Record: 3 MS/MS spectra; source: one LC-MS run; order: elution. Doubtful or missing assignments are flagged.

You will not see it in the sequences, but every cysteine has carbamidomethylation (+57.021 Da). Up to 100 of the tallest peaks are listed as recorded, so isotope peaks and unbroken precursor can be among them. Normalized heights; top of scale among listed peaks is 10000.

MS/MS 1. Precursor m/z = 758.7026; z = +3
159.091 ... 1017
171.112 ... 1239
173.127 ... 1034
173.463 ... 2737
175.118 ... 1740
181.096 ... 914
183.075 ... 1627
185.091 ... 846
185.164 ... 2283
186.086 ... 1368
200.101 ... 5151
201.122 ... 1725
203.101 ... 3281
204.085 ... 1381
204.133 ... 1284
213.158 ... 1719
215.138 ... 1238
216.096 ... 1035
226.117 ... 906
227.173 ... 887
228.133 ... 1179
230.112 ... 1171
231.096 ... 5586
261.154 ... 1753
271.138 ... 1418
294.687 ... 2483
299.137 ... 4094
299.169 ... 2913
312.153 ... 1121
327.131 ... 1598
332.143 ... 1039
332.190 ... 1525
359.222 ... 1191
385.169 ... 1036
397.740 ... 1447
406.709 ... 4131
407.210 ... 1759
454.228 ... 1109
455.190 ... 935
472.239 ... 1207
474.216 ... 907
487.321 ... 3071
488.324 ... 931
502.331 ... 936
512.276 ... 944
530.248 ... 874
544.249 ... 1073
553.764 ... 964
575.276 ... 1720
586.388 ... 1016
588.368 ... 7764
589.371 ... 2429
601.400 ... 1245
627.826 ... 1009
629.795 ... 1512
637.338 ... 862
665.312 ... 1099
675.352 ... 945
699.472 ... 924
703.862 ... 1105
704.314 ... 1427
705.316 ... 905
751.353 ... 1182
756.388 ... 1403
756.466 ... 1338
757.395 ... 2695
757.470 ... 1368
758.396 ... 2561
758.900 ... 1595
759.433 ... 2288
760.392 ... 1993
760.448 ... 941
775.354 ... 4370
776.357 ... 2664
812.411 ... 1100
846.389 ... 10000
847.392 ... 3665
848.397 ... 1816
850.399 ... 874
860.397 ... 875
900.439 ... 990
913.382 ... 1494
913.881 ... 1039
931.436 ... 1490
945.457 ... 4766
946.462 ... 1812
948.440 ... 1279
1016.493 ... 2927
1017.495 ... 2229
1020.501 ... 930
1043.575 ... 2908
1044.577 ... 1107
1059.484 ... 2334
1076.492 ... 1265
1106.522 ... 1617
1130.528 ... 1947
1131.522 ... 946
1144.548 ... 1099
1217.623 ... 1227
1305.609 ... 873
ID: unknown

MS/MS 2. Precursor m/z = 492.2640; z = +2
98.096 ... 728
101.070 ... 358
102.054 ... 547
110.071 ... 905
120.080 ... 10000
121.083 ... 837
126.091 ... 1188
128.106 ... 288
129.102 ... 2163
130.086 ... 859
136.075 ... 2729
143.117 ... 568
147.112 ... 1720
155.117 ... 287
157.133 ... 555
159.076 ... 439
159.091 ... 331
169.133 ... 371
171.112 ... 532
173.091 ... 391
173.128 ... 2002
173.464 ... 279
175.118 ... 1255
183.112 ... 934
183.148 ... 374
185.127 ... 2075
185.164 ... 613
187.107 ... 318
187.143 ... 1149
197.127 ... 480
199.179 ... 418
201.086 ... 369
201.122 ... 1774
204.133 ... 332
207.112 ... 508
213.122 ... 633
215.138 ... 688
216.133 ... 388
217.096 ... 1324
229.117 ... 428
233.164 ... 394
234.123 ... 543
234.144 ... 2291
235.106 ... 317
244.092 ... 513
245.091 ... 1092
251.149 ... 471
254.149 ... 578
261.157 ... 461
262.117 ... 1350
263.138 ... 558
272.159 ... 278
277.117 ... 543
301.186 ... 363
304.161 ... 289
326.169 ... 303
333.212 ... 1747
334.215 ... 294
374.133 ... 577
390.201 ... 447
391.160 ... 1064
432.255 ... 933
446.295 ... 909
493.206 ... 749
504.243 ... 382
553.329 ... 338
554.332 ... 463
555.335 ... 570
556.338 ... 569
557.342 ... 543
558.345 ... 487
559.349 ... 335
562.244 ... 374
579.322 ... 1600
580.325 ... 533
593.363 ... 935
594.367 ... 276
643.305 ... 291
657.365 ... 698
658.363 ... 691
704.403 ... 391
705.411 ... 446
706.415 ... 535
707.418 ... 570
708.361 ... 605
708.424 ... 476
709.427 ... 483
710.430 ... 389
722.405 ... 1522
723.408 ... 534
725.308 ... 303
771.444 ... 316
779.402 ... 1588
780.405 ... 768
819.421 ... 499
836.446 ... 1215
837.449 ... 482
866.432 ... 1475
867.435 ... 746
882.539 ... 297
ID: not identified

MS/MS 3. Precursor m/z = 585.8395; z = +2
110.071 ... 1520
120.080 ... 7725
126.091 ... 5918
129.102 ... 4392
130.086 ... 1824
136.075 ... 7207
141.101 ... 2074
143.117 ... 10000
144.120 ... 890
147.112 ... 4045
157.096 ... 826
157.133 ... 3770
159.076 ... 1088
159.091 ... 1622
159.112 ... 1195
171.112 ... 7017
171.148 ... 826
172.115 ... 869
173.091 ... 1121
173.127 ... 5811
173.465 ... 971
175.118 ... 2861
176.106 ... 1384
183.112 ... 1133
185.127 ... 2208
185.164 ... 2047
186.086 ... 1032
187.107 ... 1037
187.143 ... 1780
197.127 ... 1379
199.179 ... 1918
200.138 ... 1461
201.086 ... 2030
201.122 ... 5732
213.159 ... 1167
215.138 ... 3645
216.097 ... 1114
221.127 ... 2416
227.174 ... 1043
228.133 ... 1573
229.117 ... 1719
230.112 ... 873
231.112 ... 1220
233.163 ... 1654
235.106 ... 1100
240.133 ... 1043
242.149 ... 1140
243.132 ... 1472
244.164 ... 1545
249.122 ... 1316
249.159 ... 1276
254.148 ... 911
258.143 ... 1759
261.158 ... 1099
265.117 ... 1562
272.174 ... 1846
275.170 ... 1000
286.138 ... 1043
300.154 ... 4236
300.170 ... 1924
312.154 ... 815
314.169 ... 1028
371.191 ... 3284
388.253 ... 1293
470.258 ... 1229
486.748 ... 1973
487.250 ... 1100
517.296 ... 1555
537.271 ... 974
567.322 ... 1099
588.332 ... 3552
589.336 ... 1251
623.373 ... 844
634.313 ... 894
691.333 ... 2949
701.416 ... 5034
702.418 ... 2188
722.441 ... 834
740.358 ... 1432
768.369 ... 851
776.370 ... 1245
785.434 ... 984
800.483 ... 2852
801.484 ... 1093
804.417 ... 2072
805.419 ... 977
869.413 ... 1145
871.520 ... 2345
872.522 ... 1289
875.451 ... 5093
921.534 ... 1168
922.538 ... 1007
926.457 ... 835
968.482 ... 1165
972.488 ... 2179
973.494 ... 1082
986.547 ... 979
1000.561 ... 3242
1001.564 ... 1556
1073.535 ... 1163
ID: LADAVSLTVGPK
Conf.: likely
Close rivals: nothing close
Fragment annotation:
y1-H2O 129.102
y1-NH3 130.086
y1 147.112
a2 157.133
b2 185.127
y2 244.164
b3 300.154
b4 371.191
b5 470.258
y7 701.416
y7+i 702.418
y8 800.483
y8+i 801.484
y9 871.520
y9+i 872.522
y10 986.547

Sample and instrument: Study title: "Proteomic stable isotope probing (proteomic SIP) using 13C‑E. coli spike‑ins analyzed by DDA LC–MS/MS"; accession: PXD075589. Sample conditions: organism: mouse gut microbiome with Escherichia coli spike-in; material: feces peptides spiked with E. coli peptides; treatment: 13C-labeled E. coli peptide spike-in; dose: 50 atom% 13C. Cleavage enzyme: trypsin. MS/MS on Orbitrap Fusion, fragmentation by HCD.